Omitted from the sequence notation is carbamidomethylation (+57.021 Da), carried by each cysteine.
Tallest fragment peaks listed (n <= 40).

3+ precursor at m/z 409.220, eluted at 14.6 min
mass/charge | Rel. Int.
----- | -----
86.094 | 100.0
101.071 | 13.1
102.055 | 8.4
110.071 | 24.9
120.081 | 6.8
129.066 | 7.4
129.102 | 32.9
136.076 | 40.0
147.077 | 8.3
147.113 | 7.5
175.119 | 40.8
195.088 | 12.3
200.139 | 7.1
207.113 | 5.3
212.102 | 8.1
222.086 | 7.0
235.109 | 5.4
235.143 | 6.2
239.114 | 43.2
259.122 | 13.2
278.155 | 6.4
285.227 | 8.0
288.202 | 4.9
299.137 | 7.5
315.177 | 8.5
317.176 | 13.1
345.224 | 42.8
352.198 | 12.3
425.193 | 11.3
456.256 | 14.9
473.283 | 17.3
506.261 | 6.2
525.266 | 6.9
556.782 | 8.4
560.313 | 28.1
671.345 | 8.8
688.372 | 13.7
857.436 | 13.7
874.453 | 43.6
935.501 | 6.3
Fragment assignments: immonium L/I (86.094), y7 (874.453), int. TH (239.114), y3 (345.224), y1 (175.119), y5 (560.313), immonium H (110.071), y4 (473.283), y4-17 (456.256), y6 (688.372), immonium Q (101.071), b3 (352.198), int. THW (425.193), y6-17 (671.345), y9^2+ (556.782), y8^2+ (506.261), y2 (288.202)
Best candidate: ITHWQSQGLR [0.99]
PTMs: none
Chemical formula: C54H84N18O15
Calculated monoisotopic mass: 1224.6364 Da
Cleavages seen: 9 of 9
Protein: NmrA-like domain-containing protein (SMACR_06926, A0A8S8ZX20)
Residues: 63-72
Precursor neutral mass: 1224.638 Da
Peptide ends: one end was not made by the enzyme

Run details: Source species: Sordaria macrospora. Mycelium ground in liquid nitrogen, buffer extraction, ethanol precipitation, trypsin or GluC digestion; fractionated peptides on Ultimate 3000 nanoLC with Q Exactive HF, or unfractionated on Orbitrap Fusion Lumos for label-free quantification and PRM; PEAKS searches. Sample details: strain: R19027 (wild type); genotype: wild type; genome: PRJNA391581; material: mycelium; time: 7 days; medium: BMM liquid medium; method: trypsin digestion, pH 8. Protein digestion was performed with trypsin.